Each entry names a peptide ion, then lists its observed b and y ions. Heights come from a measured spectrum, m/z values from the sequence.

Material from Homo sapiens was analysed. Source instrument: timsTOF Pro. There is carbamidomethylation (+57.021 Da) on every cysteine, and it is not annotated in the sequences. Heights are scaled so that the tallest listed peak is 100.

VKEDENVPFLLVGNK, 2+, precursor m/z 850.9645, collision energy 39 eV
261.156 <54> (y2);
318.177 <98> (y3);
357.213 <54> (b3);
417.246 <38> (y4);
530.330 <65> (y5);
601.283 <64> (b5);
643.414 <59> (y6);
715.326 <59> (b6);
814.394 <92> (b7);
887.535 <100> (y8);
986.603 <52> (y9);
1100.646 <73> (y10);
1229.689 <43> (y11)

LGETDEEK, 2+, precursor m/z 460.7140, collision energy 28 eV
401.203 <58> (b4);
405.198 <100> (y3);
520.225 <40> (y4);
621.273 <69> (y5);
750.315 <94> (y6);
807.337 <56> (y7)

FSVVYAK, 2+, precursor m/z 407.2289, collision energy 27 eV
218.150 <42> (y2);
334.176 <24> (b3);
381.213 <78> (y3);
480.282 <95> (y4);
579.350 <33> (y5);
666.382 <100> (y6);
667.345 <14> (b6)